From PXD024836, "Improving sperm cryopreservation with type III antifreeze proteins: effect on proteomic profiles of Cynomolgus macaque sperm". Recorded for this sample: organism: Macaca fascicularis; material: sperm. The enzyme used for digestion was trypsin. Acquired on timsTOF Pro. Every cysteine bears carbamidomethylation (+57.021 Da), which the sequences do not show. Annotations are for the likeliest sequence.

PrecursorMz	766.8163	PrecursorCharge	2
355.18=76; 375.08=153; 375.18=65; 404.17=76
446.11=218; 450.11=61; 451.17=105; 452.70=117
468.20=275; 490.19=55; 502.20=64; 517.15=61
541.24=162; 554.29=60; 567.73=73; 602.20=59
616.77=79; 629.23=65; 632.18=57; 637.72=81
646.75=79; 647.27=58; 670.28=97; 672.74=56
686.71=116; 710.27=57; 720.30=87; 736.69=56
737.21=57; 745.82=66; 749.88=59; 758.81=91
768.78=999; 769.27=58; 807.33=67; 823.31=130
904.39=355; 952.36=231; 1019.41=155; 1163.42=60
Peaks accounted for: 823.31 -> y6, 952.36 -> y7, 468.20 -> b4, 451.17 -> b4-NH3
Best hit: [Glu->pyro-Glu]-ELQDLECCNNQK
How sure: 35%
Could also be: something else (65%)